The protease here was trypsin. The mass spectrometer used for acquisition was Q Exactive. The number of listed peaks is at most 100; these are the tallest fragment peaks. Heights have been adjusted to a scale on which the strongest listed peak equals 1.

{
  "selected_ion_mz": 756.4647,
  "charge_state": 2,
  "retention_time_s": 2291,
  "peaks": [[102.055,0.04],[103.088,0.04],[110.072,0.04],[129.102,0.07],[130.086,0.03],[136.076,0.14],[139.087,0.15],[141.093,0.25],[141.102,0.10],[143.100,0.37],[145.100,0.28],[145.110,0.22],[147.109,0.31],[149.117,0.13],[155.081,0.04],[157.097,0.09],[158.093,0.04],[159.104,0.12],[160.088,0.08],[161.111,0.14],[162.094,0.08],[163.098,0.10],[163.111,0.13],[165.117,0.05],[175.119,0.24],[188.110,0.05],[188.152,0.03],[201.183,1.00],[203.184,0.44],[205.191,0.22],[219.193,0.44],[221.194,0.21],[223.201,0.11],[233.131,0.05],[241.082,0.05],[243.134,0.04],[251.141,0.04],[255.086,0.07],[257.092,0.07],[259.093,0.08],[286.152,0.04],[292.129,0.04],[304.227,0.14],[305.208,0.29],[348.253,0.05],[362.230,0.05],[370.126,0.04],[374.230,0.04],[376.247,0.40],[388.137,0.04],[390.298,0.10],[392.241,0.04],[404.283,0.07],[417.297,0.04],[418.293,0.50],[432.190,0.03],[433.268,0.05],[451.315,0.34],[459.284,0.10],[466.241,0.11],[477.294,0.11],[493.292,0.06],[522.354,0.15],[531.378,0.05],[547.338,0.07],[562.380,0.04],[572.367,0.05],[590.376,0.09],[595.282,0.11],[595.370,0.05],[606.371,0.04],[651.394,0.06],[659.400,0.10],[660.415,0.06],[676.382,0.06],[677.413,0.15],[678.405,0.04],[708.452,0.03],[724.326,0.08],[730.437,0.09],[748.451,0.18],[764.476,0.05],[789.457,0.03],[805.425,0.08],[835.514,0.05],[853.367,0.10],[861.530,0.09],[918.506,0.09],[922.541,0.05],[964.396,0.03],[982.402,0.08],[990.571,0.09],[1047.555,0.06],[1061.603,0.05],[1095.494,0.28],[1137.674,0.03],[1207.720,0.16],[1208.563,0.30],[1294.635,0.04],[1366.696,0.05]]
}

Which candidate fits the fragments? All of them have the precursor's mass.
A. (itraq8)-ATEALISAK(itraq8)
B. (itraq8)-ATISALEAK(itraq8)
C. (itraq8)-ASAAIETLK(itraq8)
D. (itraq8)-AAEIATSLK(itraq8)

(itraq8)-ATISALEAK(itraq8), listed as B. Totals of matched b and y ions: 6 for A, 14 for B, 3 for C and 3 for D.

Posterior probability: 0.99
Assigned peaks: y1 (451.32) | y2 (522.35) | y3 (651.39) | y4 (764.48) | y5 (835.51) | y6 (922.54) | b1 (376.25) | b2 (477.29) | b3 (590.38) | b4 (677.41) | b5 (748.45) | b6 (861.53) | b7 (990.57) | b8 (1061.60) | y4-NH3^2 (374.23) | b2-H2O (459.28) | b3-H2O (572.37) | b4-H2O (659.40) | b5-H2O (730.44) | a1 (348.25) | a3 (562.38) | imm E (102.06) | cleaved tag (305.21)